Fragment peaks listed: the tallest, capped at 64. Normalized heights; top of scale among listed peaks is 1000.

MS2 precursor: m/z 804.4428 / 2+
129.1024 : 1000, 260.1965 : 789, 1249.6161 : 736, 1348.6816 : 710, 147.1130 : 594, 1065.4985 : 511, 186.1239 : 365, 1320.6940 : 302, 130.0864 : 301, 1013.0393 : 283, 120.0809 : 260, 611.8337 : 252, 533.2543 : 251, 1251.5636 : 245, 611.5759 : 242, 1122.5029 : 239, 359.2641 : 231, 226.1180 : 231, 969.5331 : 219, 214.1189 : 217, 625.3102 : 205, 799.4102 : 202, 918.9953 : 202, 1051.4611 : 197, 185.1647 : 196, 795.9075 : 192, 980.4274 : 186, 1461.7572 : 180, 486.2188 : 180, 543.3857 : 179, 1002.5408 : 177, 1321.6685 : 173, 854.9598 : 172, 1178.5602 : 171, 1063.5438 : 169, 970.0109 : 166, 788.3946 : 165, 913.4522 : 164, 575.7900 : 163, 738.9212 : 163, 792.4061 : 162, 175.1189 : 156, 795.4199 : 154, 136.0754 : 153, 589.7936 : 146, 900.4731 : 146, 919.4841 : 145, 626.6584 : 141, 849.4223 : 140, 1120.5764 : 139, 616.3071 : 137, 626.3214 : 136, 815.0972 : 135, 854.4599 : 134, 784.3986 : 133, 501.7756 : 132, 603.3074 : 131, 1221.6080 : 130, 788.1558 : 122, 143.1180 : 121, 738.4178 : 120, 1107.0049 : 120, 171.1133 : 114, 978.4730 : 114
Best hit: NVTFSRGTSDLAVLK
Estimated confidence: probable, 90%
Monoisotopic mass: 1606.8679 Da | Precursor mass error: +2.0 ppm | Bond coverage: 6 of 14 | Taxon: Mus musculus
Annotated peaks: immonium F at 120.0809, y1-H2O+ at 129.1024, y1-NH3+ at 130.0864, internal-AV-CO at 143.1180, y1+ at 147.1130, internal-AV at 171.1133, a2+ at 186.1239, b2+ at 214.1189, y2+ at 260.1965, y3+ at 359.2641, b10++ at 533.2543, y5+ at 543.3857, b11++ at 589.7936, b12-H2O++ at 616.3071, b12++ at 625.3102, y14-H2O++ at 738.4178, y14-H2O++ isotope at 738.9212, b10+ at 1065.4985, b12+ at 1249.6161, a13+ at 1320.6940, b13+ at 1348.6816, b14+ at 1461.7572

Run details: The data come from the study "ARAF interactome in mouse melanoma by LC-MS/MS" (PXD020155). The biological material was derived from Mus musculus. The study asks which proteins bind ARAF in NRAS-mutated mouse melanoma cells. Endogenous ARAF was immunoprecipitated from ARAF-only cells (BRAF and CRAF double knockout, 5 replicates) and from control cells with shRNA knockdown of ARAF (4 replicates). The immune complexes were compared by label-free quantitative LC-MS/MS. Sample conditions: strain: NRAS-mutated mouse melanoma cells; material: cultured melanoma cells; medium: HAM F-12 with 10% fetal bovine serum; extract: anti-ARAF immunoprecipitation, on-bead tryptic digest. Protease used: trypsin. Fragmentation by HCD; spectra measured on Q Exactive HF-X.